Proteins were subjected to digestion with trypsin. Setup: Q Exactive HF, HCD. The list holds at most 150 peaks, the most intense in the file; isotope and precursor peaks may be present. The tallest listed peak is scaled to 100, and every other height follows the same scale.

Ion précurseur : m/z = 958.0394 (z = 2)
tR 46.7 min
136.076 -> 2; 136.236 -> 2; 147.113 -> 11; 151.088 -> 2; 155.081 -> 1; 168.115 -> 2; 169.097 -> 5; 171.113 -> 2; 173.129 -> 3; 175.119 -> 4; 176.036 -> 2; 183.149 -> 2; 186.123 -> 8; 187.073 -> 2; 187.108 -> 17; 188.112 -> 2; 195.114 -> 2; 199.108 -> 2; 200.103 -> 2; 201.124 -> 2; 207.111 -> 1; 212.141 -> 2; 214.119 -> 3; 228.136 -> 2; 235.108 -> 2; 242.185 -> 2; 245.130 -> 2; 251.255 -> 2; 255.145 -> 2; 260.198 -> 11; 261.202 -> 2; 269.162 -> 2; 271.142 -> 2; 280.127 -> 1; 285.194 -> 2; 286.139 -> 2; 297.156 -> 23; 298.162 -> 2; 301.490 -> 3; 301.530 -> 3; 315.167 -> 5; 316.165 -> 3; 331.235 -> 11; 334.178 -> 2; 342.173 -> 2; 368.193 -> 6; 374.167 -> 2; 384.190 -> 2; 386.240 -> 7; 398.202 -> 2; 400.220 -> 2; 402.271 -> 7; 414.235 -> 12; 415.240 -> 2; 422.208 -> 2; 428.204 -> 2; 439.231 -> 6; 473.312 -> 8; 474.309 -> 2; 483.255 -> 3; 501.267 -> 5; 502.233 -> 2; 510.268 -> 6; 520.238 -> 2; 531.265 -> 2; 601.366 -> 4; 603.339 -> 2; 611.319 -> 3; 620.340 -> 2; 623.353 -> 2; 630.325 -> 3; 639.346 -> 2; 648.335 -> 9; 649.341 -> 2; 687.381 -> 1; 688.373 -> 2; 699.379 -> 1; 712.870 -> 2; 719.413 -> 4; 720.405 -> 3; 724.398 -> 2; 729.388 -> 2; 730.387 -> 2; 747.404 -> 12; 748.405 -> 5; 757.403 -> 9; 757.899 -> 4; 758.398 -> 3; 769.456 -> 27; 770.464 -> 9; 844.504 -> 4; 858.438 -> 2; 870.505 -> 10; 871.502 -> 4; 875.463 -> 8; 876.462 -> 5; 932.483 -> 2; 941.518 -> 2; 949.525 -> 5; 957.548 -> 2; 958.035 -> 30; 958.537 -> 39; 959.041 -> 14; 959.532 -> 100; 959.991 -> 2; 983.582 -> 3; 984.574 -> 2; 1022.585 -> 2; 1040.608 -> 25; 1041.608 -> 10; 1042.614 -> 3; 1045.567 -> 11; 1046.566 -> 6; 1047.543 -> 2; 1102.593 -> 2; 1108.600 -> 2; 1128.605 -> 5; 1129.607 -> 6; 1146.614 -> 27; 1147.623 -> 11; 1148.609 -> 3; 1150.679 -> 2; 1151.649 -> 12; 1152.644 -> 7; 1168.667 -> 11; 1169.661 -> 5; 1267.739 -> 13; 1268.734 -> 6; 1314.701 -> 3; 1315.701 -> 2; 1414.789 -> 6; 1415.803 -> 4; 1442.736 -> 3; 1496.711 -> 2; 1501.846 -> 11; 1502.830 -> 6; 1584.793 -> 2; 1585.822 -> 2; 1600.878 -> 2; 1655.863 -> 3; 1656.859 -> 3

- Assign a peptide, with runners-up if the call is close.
  KGEVSFVQGLTPAQAAALK
ID confidence: 0.99

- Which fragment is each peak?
  m/z 147.113: y1
m/z 168.115: b2-H2O
m/z 169.097: b2-NH3
m/z 171.113: int(GL)
m/z 186.123: b2
m/z 187.073: int(GE)
m/z 187.108: int(VS)
m/z 188.112: int(VS) 13C
m/z 199.108: int(TP)
m/z 200.103: int(AQ)
m/z 207.111: int(SF-CO)
m/z 214.119: int(AAA)
m/z 228.136: int(VQ)
m/z 235.108: int(SF)
m/z 242.185: y2-H2O
m/z 260.198: y2
m/z 261.202: y2 13C
m/z 271.142: int(AQA)
m/z 286.139: int(GEV)
m/z 297.156: b3-H2O
m/z 298.162: b3-H2O 13C
m/z 315.167: b3
m/z 316.165: int(VSF-H2O)
m/z 331.235: y3
m/z 334.178: int(VSF)
m/z 368.193: int(PAQA)
m/z 386.240: a4
m/z 398.202: int(TPAQ)
m/z 400.220: int(QGLT)
m/z 402.271: y4
m/z 414.235: b4
m/z 415.240: b4 13C
m/z 439.231: int(PAQAA)
m/z 473.312: y5
m/z 483.255: b5-H2O
m/z 501.267: b5
m/z 510.268: int(PAQAAA)
m/z 601.366: y6
m/z 620.340: a6
m/z 630.325: b6-H2O
m/z 648.335: b6
m/z 649.341: b6 13C
m/z 719.413: a7
m/z 729.388: b7-H2O
m/z 730.387: b7-H2O 13C
m/z 747.404: b7
m/z 748.405: b7 13C
m/z 757.403: b15++
m/z 757.899: b15++ 13C
m/z 758.398: b15++ 13C2
m/z 769.456: y8
m/z 770.464: y8 13C
m/z 858.438: b8-NH3
m/z 870.505: y9
m/z 871.502: y9 13C
m/z 875.463: b8
m/z 876.462: b8 13C
m/z 932.483: b9
m/z 949.525: parent-NH3++
m/z 958.035: parent++
m/z 958.537: parent++ 13C
m/z 959.041: parent++ 13C2
m/z 983.582: y10
m/z 1040.608: y11
m/z 1041.608: y11 13C
m/z 1042.614: y11 13C2
m/z 1045.567: b10
m/z 1046.566: b10 13C
m/z 1128.605: b11-H2O
m/z 1129.607: b11-H2O 13C
m/z 1146.614: b11
m/z 1147.623: b11 13C
m/z 1151.649: y12-NH3
m/z 1152.644: y12-NH3 13C
m/z 1168.667: y12
m/z 1169.661: y12 13C
m/z 1267.739: y13
m/z 1268.734: y13 13C
m/z 1314.701: b13
m/z 1315.701: b13 13C
m/z 1414.789: y14
m/z 1415.803: y14 13C
m/z 1501.846: y15
m/z 1655.863: b17
m/z 1656.859: b17 13C

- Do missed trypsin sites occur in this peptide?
  missed=1; after K1.

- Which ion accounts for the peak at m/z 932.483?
  The ion at m/z 932.483 is b9, corresponding to the first 9 residues (KGEVSFVQG), charge 1+.

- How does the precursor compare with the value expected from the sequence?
  The error is +3.5 ppm, given a calculated m/z of 958.0360.

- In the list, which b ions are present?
  b2, b3, b4, b5, b6, b7, b8, b9, b10, b11, b13, b15 and b17.